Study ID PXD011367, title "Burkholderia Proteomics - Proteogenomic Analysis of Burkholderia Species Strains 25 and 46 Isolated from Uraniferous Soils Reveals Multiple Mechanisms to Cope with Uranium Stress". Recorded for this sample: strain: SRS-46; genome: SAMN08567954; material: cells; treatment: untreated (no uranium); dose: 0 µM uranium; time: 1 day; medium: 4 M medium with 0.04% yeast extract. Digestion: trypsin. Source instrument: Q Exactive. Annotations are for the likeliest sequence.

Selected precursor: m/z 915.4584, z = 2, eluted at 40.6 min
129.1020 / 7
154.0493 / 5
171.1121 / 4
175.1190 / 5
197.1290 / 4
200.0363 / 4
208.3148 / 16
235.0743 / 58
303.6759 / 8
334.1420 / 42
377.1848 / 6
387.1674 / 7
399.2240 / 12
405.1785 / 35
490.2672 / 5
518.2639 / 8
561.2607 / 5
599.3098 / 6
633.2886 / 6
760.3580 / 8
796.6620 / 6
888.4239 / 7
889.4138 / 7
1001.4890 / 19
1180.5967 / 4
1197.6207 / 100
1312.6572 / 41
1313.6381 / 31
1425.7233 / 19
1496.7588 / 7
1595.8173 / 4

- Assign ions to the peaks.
    175.12 y1
  561.26 y4
  760.36 y6
  888.42 y7
  1001.49 y8
  1197.62 y10
  599.31 y10++
  1312.66 y11
  1425.72 y12
  1496.76 y13
  1595.82 y14
  235.07 b2
  334.14 b3
  405.18 b4
  518.26 b5
  633.29 b6
  387.17 b4-H2O
  1180.60 b11-H2O
  377.18 a4
  490.27 a5
  171.11 int. VA
  197.13 int. PV
  399.22 int. VALD

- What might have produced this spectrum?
  SM[Oxidation]VALDPVLQQAEQER (very strong)

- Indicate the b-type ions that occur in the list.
  b2, b3, b4, b5 and b6.